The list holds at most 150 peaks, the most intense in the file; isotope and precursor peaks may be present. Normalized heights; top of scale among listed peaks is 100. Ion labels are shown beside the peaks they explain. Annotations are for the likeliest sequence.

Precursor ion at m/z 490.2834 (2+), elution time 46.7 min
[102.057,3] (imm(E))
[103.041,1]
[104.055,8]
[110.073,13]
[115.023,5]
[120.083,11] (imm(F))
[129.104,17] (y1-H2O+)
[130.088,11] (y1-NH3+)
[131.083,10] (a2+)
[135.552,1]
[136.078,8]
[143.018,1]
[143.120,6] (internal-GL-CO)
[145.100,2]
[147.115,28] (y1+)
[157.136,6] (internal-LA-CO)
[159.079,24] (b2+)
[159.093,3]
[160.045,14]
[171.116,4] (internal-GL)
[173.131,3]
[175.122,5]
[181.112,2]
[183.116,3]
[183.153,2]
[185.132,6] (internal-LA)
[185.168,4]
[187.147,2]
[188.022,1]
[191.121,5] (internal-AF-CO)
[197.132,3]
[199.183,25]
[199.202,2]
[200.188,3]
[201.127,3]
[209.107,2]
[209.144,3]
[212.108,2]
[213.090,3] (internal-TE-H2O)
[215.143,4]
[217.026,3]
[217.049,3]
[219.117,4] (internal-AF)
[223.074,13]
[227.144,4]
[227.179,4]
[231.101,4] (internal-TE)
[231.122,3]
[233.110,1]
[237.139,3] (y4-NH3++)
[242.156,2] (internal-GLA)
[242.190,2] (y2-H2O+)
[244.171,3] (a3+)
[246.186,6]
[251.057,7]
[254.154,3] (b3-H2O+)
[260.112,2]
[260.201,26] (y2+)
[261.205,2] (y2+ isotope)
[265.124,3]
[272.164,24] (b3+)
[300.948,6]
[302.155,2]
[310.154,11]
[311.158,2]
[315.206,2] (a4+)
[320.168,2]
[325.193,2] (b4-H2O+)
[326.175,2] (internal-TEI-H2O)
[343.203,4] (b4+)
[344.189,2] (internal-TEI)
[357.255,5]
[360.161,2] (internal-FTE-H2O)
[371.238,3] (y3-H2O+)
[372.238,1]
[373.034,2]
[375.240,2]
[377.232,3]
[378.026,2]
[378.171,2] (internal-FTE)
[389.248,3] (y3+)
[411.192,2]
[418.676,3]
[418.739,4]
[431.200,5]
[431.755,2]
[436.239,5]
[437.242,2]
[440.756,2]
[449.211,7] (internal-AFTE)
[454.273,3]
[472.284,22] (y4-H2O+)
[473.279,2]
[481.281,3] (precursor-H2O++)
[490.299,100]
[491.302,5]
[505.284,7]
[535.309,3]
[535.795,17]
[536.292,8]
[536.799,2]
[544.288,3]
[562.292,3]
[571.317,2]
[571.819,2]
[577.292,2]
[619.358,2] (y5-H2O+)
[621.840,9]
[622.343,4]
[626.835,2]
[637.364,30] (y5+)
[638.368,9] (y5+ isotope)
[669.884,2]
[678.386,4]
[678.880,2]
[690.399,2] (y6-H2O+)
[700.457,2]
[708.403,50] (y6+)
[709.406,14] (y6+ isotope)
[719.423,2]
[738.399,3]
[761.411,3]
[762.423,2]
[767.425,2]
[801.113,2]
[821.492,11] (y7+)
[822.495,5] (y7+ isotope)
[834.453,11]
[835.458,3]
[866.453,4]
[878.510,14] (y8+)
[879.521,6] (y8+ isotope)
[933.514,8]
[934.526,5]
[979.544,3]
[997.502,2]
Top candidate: TGLAFTEIK
Certainty: high
Alternative assignments: none close
Elemental formula: C45H74N10O14
Error: +13.9 ppm
Intensity explained: 46%
Bonds covered: 7 of 8
Protein: 5-dehydro-2-deoxygluconokinase (iolC, A0A1D2KH85)
Protein's organism: Brochothrix thermosphacta

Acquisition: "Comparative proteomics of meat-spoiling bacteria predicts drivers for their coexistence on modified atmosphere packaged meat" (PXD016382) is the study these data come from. Recorded for this sample: material: bacterial cells; medium: meat simulation medium; time: exponential growth phase. Digested with trypsin. The peptide ions were fragmented by HCD; the mass spectrometer was Q Exactive HF-X.